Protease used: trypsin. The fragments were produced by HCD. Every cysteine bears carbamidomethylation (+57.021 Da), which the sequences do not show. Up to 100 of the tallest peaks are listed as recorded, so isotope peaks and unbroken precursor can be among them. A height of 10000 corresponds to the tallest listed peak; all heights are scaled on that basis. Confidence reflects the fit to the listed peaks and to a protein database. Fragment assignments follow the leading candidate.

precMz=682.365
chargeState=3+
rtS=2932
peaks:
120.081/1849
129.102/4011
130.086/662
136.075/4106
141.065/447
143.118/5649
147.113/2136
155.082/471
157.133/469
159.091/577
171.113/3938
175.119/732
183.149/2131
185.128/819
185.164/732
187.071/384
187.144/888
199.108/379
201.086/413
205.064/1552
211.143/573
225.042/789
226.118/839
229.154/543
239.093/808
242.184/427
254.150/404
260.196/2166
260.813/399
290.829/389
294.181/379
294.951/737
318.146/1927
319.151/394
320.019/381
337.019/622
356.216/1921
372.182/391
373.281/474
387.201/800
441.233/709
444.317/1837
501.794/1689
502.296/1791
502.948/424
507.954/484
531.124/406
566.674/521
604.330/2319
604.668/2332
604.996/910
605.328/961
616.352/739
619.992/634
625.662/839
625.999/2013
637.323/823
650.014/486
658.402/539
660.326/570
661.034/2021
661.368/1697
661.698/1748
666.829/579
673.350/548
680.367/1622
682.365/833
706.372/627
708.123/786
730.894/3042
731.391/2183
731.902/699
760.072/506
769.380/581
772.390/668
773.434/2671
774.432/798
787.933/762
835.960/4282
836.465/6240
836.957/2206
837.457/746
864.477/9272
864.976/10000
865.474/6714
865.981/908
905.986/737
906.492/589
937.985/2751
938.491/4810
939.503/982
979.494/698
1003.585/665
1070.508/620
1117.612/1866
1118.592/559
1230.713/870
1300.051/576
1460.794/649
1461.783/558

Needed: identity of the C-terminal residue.
That is lysine (K).

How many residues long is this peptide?
The peptide has 19 residues.

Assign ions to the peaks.
y1 +K = 147.113 | y2 +L = 260.196 | y3 +L = 373.281 | y3^2 = 187.144 | y4 +A = 444.317 | y6 +VD = 658.402 | y7 +D = 773.434 | y9^2 +TK = 501.794 | y10 +D = 1117.612 | y11 +L = 1230.713 | y12^2 +E = 680.367 | y13 +T = 1460.794 | y13^2 = 730.894 | y15^2 +PL = 835.960 | y16^2 +G = 864.477 | y17^2 +M[Oxidation] = 937.985 | y17^3 = 625.662 | b2 +GL = 171.113 | b3 +M[Oxidation] = 318.146 | y1-H2O = 129.102 | y1-NH3 = 130.086 | y2-H2O = 242.184 | y17-CH4SO^2 = 905.986 | b3-CH4SO = 254.150 | a2 = 143.118 | prec-CH4SO^3 = 661.034 | prec^3 = 682.365 | int GP = 155.082 | int AL-CO = 157.133 | int PL-CO = 183.149 | int AL = 185.128 | int DA = 187.071 | int M[Oxidation]G = 205.064 | int PL = 211.143 | int PLTE = 441.233 | b3 isotope = 319.151 | y9^2 isotope = 502.296 | prec-CH4SO^3 isotope = 661.368 | prec-CH4SO^3 2nd isotope = 661.698 | y13^2 isotope = 731.391 | y7 isotope = 774.432 | y15^2 isotope = 836.465 | y16^2 isotope = 864.976 | y16^2 2nd isotope = 865.474 | y16^2 3rd isotope = 865.981 | y17-CH4SO^2 isotope = 906.492 | y17^2 isotope = 938.491

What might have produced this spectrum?
GLM[Oxidation]GPLTELDTKDVDALLK
Confidence in the match: high